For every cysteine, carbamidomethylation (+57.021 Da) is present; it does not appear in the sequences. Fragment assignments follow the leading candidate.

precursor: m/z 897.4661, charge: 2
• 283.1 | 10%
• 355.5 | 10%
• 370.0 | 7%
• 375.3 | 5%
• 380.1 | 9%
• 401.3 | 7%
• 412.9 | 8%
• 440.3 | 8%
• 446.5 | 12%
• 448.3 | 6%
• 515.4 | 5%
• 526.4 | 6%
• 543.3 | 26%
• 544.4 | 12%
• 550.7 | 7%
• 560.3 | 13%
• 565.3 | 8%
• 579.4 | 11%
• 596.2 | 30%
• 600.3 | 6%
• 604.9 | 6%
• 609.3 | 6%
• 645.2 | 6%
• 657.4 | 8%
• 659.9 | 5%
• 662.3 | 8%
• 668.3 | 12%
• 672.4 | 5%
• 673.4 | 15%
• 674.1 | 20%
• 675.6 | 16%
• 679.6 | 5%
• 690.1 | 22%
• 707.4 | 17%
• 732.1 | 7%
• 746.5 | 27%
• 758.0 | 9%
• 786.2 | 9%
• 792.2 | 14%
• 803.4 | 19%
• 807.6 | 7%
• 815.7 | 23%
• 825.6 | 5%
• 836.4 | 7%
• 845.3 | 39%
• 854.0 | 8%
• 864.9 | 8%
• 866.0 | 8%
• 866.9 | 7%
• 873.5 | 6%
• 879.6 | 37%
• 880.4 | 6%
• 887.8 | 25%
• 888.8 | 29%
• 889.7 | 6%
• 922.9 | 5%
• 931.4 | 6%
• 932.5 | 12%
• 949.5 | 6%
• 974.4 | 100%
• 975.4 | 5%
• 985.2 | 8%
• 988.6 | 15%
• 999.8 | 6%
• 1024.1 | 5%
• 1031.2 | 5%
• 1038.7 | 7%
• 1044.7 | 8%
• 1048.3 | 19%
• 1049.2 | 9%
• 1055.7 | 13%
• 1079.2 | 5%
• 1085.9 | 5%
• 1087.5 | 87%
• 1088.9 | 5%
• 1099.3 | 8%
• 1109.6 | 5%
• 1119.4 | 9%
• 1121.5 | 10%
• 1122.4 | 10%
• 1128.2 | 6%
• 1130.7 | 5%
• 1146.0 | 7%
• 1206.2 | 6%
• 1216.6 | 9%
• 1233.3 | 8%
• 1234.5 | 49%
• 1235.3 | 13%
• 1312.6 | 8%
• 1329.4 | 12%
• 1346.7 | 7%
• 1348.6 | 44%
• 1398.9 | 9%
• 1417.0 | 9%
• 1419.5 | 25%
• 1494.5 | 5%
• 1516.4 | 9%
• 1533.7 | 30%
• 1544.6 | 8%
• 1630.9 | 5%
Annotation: y9 at 974.4, y10 at 1087.5, y11 at 1234.5, y12 at 1348.6, y8 at 845.3, y14 at 1533.7, y7 at 746.5, y5-H2O or b5-NH3 at 543.3, y13 at 1419.5, y15²⁺ at 815.7, b6-NH3 at 690.1, b9 at 1048.3, b6 at 707.4, a7 at 792.2, b5 at 560.3, b12-NH3 at 1329.4, b9 iso1 at 1049.2, b10 at 1119.4, y11-H2O or b11-NH3 at 1216.6, b11 at 1233.3, y6-H2O at 657.4, b12 at 1346.7, b8-H2O at 931.4, y4 at 448.3, b9-NH3 at 1031.2, y9 iso1 at 975.4
Candidate peptides:
* YPNANFIEVANLSTLK (prob. 90%)
Mods: none
Mass error: -10.2 ppm
Bonds covered: 12 of 15
Source protein: Anaerobic nitric oxide reductase flavorubredoxin (norV, A0A136WGR4)
Protein positions: 104-119
Species: Anaerotignum neopropionicum
Order taken from the database: S13-K16

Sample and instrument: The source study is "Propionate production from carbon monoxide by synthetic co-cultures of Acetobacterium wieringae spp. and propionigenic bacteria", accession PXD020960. The study covers Acetobacterium wieringae and Anaerotignum neopropionicum DSM 3847. Proteins were cut into peptides with trypsin. Acquisition: CID on LTQ Orbitrap. Fragment masses are of low resolution, good to about 0.5 m/z.